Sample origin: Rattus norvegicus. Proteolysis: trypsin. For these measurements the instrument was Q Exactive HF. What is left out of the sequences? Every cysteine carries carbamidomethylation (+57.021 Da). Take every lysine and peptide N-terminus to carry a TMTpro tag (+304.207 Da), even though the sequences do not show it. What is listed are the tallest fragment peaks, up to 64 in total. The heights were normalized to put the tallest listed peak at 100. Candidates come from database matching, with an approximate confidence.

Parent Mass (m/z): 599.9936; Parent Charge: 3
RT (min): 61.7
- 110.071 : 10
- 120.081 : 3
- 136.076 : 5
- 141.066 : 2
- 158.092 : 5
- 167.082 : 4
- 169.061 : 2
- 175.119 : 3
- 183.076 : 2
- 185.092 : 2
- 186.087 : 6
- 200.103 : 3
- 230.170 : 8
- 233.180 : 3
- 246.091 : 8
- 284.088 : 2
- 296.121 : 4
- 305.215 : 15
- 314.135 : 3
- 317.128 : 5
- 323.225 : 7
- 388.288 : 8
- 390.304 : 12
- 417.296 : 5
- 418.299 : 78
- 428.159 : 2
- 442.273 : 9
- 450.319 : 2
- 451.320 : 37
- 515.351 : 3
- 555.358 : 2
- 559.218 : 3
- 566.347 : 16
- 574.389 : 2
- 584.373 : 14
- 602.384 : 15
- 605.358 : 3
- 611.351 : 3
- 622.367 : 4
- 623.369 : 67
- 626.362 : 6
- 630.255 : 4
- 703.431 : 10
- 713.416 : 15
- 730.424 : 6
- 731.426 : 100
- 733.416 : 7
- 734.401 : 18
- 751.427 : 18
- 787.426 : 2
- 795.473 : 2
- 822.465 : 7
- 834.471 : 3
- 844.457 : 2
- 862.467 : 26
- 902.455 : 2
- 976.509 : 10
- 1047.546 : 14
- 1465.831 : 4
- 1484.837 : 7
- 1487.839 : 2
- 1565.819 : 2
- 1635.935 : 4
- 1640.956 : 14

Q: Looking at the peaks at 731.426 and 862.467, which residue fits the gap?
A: The gap amounts to 131.041; the matching residue is methionine (M) at residue mass 131.040.

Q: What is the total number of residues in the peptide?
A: Length: 11 residues.

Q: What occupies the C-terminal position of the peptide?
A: Lysine, i.e. K.

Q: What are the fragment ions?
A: y1 +K at 451.32, y2 +D at 566.35, y3 +G at 623.37, y4 +Q at 751.43, y5 +A at 822.47, b1 +L at 418.30, b2 +P at 515.35, b3 +S at 602.38, b4 +E at 731.43, b5 +M at 862.47, b6 +N at 976.51, b7 +A at 1047.55, y3-H2O at 605.36, y4-H2O at 733.42, y4-NH3 at 734.40, b3-H2O at 584.37, b4-H2O at 713.42, b5-H2O at 844.46, a1 at 390.30, a3 at 574.39, a4 at 703.43, a5 at 834.47, int(NA-CO) at 158.09, int(PS-H2O) at 167.08, int(PS) at 185.09, int(NA) at 186.09, int(AQ) at 200.10, int(MN) at 246.09, int(PSE) at 314.14, int(MNA) at 317.13, int(PSEMN) at 559.22, int(PSEMNA) at 630.26, whole tag at 305.22

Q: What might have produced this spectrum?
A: LPSEMNAQGDK 0.99

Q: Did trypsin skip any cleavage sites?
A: No missed cleavages.

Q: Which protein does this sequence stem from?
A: Testin (Tes, Q2LAP6), residues 194 to 204; number of other genes with the same peptide: 1.